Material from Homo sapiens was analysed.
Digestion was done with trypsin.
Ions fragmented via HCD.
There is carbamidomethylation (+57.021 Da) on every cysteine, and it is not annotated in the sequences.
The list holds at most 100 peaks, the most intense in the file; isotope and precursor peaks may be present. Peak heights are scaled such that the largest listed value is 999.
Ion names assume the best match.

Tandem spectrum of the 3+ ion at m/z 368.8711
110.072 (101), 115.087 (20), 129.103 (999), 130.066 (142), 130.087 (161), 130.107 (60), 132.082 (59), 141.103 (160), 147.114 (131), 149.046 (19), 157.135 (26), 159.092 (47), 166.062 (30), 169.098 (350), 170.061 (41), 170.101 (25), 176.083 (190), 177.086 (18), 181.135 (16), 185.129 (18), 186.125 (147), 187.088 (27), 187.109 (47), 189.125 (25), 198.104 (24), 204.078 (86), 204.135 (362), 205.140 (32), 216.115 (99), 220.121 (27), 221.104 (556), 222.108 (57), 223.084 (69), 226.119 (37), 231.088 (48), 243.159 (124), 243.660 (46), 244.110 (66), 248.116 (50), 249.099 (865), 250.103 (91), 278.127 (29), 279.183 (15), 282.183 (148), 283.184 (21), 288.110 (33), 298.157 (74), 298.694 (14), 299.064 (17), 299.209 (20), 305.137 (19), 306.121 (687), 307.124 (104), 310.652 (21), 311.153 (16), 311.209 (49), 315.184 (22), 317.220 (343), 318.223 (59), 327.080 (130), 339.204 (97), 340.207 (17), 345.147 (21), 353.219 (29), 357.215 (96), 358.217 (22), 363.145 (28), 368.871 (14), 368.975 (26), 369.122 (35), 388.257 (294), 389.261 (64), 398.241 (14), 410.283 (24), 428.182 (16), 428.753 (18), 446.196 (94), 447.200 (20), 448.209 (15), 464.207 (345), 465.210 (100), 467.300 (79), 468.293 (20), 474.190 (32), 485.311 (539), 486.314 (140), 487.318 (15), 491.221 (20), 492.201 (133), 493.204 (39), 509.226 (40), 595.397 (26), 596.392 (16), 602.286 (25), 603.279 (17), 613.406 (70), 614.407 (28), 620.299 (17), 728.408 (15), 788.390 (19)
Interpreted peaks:
110.072 imm. H
129.103 y1-H2O
130.087 y1-NH3
130.107 y1-H2O 13C
141.103 int. PA-CO
147.114 y1
157.135 int. AL-CO
159.092 imm. W
169.098 int. PA
170.101 int. PA 13C
185.129 int. AL
186.125 y2-H2O
187.109 y2-NH3
204.135 y2
205.140 y2 13C
216.115 int. GW-CO
221.104 a2
222.108 a2 13C
231.088 b2-H2O
243.159 y5^2
243.660 y5^2 13C
244.110 int. GW
249.099 b2
250.103 b2 13C
278.127 a3
282.183 int. PAL
283.184 int. PAL 13C
288.110 b3-H2O
298.694 y6-NH3^2
299.209 y3-H2O
306.121 b3
307.124 b3 13C
310.652 b5^2
311.153 b5^2 13C
315.184 int. WK
317.220 y3
318.223 y3 13C
339.204 int. PALG
340.207 int. PALG 13C
368.871 precursor^3
388.257 y4
389.261 y4 13C
464.207 a4
465.210 a4 13C
474.190 b4-H2O
485.311 y5
486.314 y5 13C
487.318 y5 13C2
492.201 b4
493.204 b4 13C
602.286 b5-H2O
613.406 y6
614.407 y6 13C
620.299 b5
788.390 b7
Putative peptide: [-17.0265]-QHGWKPALGK
Conf.: 99%
Runners-up: n/a
Modified residues: cyclisation to pyroglutamate on the N-terminus
Theoretical neutral mass: 1103.5876 Da
Mass error: +3.5 ppm
Cleavages seen: 8 of 9
From protein: Chorion-specific transcription factor GCMb (GCM2, O75603)